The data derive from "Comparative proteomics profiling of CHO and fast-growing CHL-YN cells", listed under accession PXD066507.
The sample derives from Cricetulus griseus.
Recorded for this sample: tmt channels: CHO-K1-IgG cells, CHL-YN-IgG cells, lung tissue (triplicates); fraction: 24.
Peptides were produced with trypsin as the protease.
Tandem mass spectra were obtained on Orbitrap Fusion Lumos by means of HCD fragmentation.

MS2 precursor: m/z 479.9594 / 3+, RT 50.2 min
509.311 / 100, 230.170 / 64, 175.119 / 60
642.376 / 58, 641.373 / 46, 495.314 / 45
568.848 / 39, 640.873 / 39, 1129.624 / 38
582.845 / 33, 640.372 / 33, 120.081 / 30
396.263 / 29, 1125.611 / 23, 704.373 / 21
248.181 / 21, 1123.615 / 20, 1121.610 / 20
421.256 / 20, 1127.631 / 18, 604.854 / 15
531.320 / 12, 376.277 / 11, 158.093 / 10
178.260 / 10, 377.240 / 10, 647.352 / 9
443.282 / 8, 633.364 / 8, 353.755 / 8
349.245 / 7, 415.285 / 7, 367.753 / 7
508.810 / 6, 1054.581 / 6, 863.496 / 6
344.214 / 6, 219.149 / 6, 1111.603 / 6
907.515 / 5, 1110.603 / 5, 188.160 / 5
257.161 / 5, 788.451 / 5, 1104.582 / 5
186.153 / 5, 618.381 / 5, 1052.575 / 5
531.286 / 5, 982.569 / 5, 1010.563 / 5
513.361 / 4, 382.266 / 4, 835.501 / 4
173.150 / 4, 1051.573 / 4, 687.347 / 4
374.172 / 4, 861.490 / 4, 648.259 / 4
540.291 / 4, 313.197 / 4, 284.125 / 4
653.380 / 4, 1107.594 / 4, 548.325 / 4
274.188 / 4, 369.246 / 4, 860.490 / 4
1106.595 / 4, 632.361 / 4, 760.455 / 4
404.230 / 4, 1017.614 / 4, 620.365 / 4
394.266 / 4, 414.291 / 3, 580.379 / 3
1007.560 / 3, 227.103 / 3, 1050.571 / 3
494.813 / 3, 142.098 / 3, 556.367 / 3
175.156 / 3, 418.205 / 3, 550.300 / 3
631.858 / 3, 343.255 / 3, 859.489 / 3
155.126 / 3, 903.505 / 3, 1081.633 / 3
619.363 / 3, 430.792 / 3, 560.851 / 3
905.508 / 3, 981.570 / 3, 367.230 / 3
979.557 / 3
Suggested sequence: (tmt)-FK(tmt)GPEFVR
Confidence in the match: confident, 99%
Competing matches: -
Modified residues: a TMT 6/10/11-plex tag on the N-terminus and a TMT 6/10/11-plex tag on K2 | Molecular formula: C63[13C]8H110N14[15N]2O15 | Precursor neutral mass: 1436.856 Da | Order taken from the database: none
Annotation: b5²⁺ 509.31; cleaved tag 230.17; y1 175.12; b6²⁺ 582.85; immonium F 120.08; b3²⁺ 396.26; y6 704.37; y3 421.26; y7²⁺ 531.32; y1-NH3 158.09; b1 377.24; y5 647.35; a1 349.25; b2²⁺ 367.75; y2-NH3 257.16; y6-NH3 687.35; int PEF 374.17; int GPE 284.13; y2 274.19; y3-NH3 404.23; b5 1017.61; y4 550.30